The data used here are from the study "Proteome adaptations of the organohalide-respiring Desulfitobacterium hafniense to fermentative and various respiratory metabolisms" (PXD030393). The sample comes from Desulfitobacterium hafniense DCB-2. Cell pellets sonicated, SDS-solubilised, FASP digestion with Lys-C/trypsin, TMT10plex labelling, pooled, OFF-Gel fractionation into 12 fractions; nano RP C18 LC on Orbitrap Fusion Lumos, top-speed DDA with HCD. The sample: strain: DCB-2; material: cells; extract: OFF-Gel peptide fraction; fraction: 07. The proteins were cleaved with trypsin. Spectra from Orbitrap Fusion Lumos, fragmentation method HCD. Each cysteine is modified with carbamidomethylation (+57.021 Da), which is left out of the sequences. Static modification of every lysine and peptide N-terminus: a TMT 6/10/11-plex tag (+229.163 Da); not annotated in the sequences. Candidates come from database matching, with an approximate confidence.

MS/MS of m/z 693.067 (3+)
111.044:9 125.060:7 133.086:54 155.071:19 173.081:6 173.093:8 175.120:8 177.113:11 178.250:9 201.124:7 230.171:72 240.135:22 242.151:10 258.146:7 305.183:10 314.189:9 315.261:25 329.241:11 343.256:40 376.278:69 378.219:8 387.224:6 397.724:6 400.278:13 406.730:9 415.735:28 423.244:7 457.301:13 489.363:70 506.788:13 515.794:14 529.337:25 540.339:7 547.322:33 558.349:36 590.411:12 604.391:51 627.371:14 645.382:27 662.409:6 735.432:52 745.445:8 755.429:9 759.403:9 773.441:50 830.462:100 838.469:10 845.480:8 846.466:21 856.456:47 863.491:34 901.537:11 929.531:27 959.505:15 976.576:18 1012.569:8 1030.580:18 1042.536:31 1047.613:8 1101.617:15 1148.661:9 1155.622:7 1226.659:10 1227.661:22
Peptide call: VAGTSQGVTALQMDIK - 99%
Mods: only the fixed ones
Calculated mass: 2076.1655 Da
Explained intensity: 63%
Protein match: Polyribonucleotide nucleotidyltransferase (pnp, B8FR00)
Location: 500-515
Species: Desulfitobacterium hafniense
Peak annotations: 376.278 [y1]; 489.363 [y2]; 604.391 [y3]; 735.432 [y4]; 863.491 [y5]; 976.576 [y6]; 1047.613 [y7]; 1148.661 [y8]; 329.241 [b1]; 400.278 [b2]; 457.301 [b3]; 558.349 [b4]; 645.382 [b5]; 773.441 [b6]; 830.462 [b7]; 929.531 [b8]; 1030.580 [b9]; 1101.617 [b10]; 845.480 [y5-H2O]; 846.466 [y5-NH3]; 423.244 [y5-H2O²⁺]; 515.794 [y7-NH3²⁺]; 540.339 [b4-H2O]; 627.371 [b5-H2O]; 755.429 [b6-H2O]; 1012.569 [b9-H2O]; 745.445 [a6]; 901.537 [a8]; 173.093 [internal-TA]; 201.124 [internal-VT]; 240.135 [internal-GVT-H2O]; 242.151 [internal-LQ]; 258.146 [internal-GVT]; 230.171 [whole tag]